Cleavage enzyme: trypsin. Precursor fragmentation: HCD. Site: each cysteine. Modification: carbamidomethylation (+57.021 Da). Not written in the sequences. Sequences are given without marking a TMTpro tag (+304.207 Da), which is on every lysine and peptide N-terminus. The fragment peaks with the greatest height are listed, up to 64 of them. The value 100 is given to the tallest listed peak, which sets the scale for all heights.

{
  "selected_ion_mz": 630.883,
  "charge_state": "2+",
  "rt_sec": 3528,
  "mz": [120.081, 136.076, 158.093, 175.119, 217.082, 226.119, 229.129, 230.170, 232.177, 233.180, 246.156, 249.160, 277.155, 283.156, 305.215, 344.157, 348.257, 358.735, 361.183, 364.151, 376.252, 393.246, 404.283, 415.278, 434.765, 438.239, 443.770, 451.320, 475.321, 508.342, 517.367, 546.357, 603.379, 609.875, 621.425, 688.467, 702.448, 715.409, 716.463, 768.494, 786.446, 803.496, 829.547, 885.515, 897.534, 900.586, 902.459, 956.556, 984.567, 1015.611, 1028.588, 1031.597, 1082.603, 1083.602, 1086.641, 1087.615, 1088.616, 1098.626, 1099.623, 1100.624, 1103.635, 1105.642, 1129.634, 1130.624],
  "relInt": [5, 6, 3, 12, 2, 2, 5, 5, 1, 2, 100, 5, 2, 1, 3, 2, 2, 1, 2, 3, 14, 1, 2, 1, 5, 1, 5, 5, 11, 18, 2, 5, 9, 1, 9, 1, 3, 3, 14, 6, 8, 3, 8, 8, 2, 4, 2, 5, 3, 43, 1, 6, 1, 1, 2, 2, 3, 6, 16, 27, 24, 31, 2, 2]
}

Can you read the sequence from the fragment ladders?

A neutral mass of 1259.751 Da follows from the precursor at m/z 630.883 with charge 2+.

y series, read from the C-terminus, beginning at water plus a proton (19.018):
y1 175.119: +156.101 = R
y2 246.156: +71.037 = A
y3 361.183: +115.027 = D
y ion 715.409: +354.226 = an unread stretch
y ion 786.446: +71.037 = A
y ion 885.515: +99.069 = V
MH+ exceeds the last y ion by 375.24, corresponding to A with the terminal +304.21

Reading from the N-terminal end, the b series starts at a proton (1.007):
b1 376.252: +375.245 = A with the terminal +304.21
b2 475.321: +99.069 = V
b3 546.357: +71.036 = A
b4 603.379: +57.022 = G
b5 716.463: +113.084 = L/I
b6 829.547: +113.084 = L/I
b7 900.586: +71.039 = A
b8 1015.611: +115.025 = D
b9 1086.641: +71.030 = A
MH+ - H2O - last b ion: 156.11 = R

Matched to AVAGLLADAR, 1259.752 Da calc. The masses do not tell L from I, so that choice is not read from the ladders.

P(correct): 0.99
Annotated peaks:
175.119,y1
246.156,y2
361.183,y3
715.409,y7
786.446,y8
885.515,y9
376.252,b1
475.321,b2
546.357,b3
603.379,b4
716.463,b5
829.547,b6
900.586,b7
1015.611,b8
1086.641,b9
158.093,y1-17
229.129,y2-17
344.157,y3-17
348.257,a1
688.467,a5
305.215,intact tag